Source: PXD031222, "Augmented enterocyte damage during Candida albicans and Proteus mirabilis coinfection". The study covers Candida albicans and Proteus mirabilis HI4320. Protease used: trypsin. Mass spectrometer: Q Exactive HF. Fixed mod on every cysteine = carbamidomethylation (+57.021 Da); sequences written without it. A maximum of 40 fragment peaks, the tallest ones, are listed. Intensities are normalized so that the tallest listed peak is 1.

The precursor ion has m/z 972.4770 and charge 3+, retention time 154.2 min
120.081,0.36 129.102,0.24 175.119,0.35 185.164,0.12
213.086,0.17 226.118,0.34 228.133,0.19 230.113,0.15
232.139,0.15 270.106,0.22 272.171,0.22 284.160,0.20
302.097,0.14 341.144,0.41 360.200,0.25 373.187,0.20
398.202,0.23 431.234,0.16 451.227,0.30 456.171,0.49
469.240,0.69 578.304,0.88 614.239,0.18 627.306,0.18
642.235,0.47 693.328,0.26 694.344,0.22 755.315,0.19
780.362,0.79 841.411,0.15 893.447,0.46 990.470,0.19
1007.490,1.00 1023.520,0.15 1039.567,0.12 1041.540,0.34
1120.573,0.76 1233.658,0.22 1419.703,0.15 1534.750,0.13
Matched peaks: F immonium = 120.08 | y1 = 175.12 | internal-PD = 213.09 | b5-H2O 2+ = 226.12 | internal-IN = 228.13 | b3 = 270.11 | internal-DGE = 302.10 | internal-PDQ = 341.14 | y3 = 360.20 | internal-PQF = 373.19 | b4 = 398.20 | y4 = 431.23 | b5-H2O = 451.23 | internal-PDQD = 456.17 | b5 = 469.24 | y5 = 578.30 | b12 2+ = 627.31 | internal-PDQDGE = 642.24 | y6 = 693.33 | b7 = 694.34 | y7 = 780.36 | b8 = 841.41 | y8 = 893.45 | y9-NH3 = 990.47 | y9 = 1007.49 | b10-H2O = 1023.52 | b10 = 1041.54 | y10 = 1120.57 | y11 = 1233.66 | y13 = 1419.70 | y14 = 1534.75
Top hit: [Delta:H(2)C(2)]-AGDKAPQFSLPDQDGEIINLSDFAGQR
P(correct): 90%
Monoisotopic mass: 2914.4097 Da | Error: -0.2 ppm | Share of listed intensity explained: 87% | Protein: thioredoxin-dependent peroxiredoxin (bcp, B4EY80) | Measured neutral mass: 2914.409 Da | Order taken from the database: A1-D3, P6-Q7, S9-L10, P11-D12, G15-E16, G25-Q26